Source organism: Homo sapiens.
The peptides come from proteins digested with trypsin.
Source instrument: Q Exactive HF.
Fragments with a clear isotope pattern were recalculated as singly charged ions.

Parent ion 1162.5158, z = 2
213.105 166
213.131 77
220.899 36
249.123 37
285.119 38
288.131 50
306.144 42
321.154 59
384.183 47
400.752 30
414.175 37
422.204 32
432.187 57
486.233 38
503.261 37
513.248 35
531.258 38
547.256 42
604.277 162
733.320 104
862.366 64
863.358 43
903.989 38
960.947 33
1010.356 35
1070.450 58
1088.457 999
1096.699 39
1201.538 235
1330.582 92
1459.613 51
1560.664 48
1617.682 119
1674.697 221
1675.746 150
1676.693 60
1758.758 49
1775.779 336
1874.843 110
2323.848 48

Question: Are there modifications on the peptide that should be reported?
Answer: No, none to report.

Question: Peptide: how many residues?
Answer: 25 residues.

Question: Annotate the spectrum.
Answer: internal-FT at 249.123 | internal-GFT-H2O at 288.131 | internal-GFT at 306.144 | b5-H2O at 432.187 | b6-H2O at 531.258 | y7 at 547.256 | y8 at 604.277 | y9 at 733.320 | y10 at 862.366 | y12-H2O at 1070.450 | y12 at 1088.457 | y13 at 1201.538 | y14 at 1330.582 | y15 at 1459.613 | y16 at 1560.664 | y17 at 1617.682 | y18 at 1674.697 | y19-NH3 at 1758.758 | y19 at 1775.779 | y20 at 1874.843

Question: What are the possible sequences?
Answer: GSGFTVTGGTEELPEEEGGGGSGGR
Estimated confidence: high

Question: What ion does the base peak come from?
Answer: At m/z 1088.457 the ion is y12, which denotes the last 12 residues (PEEEGGGGSGGR), charge 1+.

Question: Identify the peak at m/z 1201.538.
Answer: The peak at m/z 1201.538 belongs to y13, i.e. the last 13 residues (LPEEEGGGGSGGR), charge 1+.